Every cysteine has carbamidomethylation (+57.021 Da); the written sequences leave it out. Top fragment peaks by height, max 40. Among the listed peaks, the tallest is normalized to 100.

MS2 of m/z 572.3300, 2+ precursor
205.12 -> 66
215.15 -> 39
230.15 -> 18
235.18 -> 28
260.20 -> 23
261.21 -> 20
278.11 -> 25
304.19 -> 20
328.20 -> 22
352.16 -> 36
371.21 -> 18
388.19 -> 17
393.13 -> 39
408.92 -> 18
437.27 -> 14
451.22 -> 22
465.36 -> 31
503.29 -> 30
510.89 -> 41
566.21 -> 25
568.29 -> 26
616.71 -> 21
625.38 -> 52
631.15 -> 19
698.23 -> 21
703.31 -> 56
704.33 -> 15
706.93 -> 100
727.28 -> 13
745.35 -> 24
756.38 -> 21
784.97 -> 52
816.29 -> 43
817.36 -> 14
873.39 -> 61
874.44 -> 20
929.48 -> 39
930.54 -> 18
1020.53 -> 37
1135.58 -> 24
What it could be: {"TILIHDIYR": 0.99}
Mods: none
Molecular formula: C53H86N14O14
Intensity explained: 31%
Cleavages seen: 5 of 8
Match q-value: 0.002
Source protein: Peptidoglycan-N-acetylmuramic acid deacetylase PdaC (pdaC, O34798)
Precursor neutral mass: 1142.645 Da
Peak assignments:
| m/z | ion |
|---|---|
| 215.15 | b2 |
| 328.20 | b3 |
| 352.16 | y5^2 |
| 408.92 | y6^2 |
| 451.22 | y3 |
| 465.36 | y7^2 |
| 566.21 | y4 |
| 703.31 | y5 |
| 704.33 | y5+i |
| 816.29 | y6 |
| 817.36 | y6+i |
| 929.48 | y7 |
| 930.54 | y7+i |

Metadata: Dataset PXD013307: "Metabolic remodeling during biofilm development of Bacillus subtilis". Origin (species): Bacillus subtilis subsp. subtilis NCIB 3610 = ATCC 6051 = DSM 10. Recorded for this sample: strain: NCIB 3610; material: pellicle biofilm cells; time: 32 h. The peptides result from digestion with trypsin. Fragmentation was done with HCD. Fragment masses are of low resolution, good to about 0.5 m/z.